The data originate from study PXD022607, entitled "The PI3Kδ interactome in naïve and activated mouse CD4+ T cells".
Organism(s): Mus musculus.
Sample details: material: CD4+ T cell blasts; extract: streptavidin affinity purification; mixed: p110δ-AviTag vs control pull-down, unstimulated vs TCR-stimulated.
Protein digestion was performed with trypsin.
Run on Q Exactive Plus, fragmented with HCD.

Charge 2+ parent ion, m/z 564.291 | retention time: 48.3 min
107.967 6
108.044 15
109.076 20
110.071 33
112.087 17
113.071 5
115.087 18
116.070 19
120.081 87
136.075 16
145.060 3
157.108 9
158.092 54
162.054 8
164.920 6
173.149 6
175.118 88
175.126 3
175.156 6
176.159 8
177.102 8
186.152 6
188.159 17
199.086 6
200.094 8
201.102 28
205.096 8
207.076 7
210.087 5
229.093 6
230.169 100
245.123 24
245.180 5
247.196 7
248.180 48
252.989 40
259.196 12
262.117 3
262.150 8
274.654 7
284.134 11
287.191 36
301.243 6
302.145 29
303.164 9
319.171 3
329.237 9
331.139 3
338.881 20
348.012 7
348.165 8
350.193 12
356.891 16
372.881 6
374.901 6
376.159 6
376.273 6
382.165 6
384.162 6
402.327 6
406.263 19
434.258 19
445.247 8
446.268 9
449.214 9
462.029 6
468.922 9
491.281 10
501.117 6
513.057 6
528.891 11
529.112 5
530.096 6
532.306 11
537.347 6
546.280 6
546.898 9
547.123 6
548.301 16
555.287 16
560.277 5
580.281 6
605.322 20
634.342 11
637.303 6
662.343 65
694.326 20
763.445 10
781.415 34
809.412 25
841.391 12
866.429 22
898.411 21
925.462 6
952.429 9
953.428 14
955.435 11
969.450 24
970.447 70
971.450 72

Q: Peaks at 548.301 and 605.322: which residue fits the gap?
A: Observed difference: 57.021. Matching residue: glycine (G). Residue mass: 57.021.

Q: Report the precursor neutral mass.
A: Subtract 1.00728 from the m/z and multiply the result by 2: 1126.567 Da.

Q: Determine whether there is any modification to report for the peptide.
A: Yes, the peptide has a TMT 6/10/11-plex tag on the N-terminus.

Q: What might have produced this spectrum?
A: [TMT6plex]-GFGGGGFGSR
Estimated confidence: secure

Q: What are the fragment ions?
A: 175.118 (y1), 262.150 (y2), 319.171 (y3), 580.281 (y6), 637.303 (y7), 694.326 (y8), 841.391 (y9), 287.191 (b1), 434.258 (b2), 491.281 (b3), 548.301 (b4), 605.322 (b5), 662.343 (b6), 809.412 (b7), 866.429 (b8), 157.108 (y1-H2O), 158.092 (y1-NH3), 245.123 (y2-NH3), 302.145 (y3-NH3), 449.214 (y4-NH3), 259.196 (a1), 406.263 (a2), 781.415 (a7), 555.287 (precursor-H2O++), 229.093 (internal-GGGG), 262.117 (internal-FGG), 112.087 (immonium R-NH3), 120.081 (immonium F), 230.169 (intact tag)